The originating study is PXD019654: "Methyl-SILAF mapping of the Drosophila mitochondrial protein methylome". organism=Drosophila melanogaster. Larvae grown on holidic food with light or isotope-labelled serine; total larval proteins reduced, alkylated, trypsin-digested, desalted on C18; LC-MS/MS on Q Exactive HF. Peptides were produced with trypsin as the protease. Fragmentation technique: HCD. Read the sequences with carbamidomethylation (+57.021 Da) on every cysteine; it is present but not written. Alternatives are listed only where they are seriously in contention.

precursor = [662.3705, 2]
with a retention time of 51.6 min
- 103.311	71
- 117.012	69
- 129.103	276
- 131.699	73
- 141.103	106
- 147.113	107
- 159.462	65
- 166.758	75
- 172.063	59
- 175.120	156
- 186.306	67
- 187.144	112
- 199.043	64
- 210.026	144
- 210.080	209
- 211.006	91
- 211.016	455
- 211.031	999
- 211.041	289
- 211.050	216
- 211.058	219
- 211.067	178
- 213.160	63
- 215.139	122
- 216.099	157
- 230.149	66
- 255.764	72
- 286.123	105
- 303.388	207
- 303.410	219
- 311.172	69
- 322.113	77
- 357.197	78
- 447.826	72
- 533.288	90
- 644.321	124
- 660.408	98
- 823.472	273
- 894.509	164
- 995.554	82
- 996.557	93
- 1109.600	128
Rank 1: LTNTAYAQSVKK (very high, 99%)
Molecular formula: C58H98N16O19
Theoretical neutral mass: 1322.7194 Da
Precursor mass error: +5.3 ppm
Cleavages seen: 6 of 11
From protein: Large ribosomal subunit protein mL46 (mRpL46, Q9W086)
Location: 244-255
Residues whose order the peaks leave open: L1-T2, A7-K11
Explained peaks: {"y_1-H2O": 129.103, "y_1": 147.113, "a_2": 187.144, "b_2": 215.139, "b_3-H2O": 311.172, "y_6": 660.408, "y_7": 823.472, "y_8": 894.509, "y_9": 995.554, "y_9 isotope": 996.557, "y_10": 1109.600}